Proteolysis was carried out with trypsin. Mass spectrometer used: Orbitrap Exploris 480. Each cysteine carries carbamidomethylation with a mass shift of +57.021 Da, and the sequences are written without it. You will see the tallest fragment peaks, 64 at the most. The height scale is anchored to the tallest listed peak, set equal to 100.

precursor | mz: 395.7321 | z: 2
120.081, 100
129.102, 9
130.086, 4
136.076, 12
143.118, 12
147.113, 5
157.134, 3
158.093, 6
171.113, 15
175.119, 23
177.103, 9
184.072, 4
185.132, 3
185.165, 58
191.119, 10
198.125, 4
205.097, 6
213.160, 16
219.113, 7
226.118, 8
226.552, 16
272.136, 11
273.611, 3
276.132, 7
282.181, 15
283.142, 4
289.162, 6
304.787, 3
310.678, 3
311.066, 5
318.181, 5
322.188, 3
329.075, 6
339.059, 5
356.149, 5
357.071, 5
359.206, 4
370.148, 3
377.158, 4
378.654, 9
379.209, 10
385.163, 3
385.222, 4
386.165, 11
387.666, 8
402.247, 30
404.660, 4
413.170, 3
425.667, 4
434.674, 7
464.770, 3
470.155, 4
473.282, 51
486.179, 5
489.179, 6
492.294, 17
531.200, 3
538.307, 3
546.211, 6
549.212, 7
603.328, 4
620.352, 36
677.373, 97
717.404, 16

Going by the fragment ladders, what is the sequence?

Neutral mass 789.450 Da (precursor m/z 395.7321, 2+).

y ions, from the C-terminus, starting at water plus a proton (19.018):
y1 175.119: +156.101 = R
y2 289.162: +114.043 = N
y3 402.247: +113.085 = L/I
y4 473.282: +71.035 = A
y5 620.352: +147.070 = F
y6 677.373: +57.021 = G
The gap from the last y ion to the whole peptide (MH+) is 113.08, which corresponds to L/I

b series (read from the N-terminus; start 1.007, a proton):
b2 171.113: +170.106 = perhaps A + V, or G + L/I (order unknown)
b3 318.181: +147.068 = F

LGFAINR, calculated mass 789.450 Da, is the peptide that was matched. The ladders do not distinguish L from I.

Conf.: almost certain
Annotation: {"120.081": "F immonium", "143.118": "a2", "158.093": "y1-NH3", "171.113": "b2", "175.119": "y1", "177.103": "internal GF-CO", "191.119": "internal FA-CO", "205.097": "internal GF", "219.113": "internal FA", "272.136": "y2-NH3", "276.132": "internal GFA", "289.162": "y2", "310.678": "y5²⁺", "318.181": "b3", "385.222": "y3-NH3", "402.247": "y3", "473.282": "y4", "603.328": "y5-NH3", "620.352": "y5", "677.373": "y6"}